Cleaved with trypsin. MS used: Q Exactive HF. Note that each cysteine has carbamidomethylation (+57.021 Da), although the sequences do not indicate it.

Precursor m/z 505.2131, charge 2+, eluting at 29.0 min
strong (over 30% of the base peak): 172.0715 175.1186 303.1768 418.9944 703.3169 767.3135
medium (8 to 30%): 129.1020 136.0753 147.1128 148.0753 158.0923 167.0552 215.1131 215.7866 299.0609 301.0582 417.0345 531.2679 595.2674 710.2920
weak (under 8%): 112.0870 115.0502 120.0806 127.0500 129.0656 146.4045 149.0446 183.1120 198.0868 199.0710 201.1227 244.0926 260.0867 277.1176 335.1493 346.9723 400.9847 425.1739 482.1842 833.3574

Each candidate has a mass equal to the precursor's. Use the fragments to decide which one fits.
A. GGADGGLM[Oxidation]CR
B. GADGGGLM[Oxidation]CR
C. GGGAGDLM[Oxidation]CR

Option C.

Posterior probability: 99%
Fragment assignments: {"immonium R-NH3": 112.0870, "b2+": 115.0502, "y1-NH3+": 158.0923, "b3+": 172.0715, "y1+": 175.1186, "int. AGD": 244.0926, "y2+": 335.1493, "y3+": 482.1842, "y4-CH4SO+": 531.2679, "y4+": 595.2674, "y6-CH4SO+": 703.3169, "y5+": 710.2920, "y6+": 767.3135}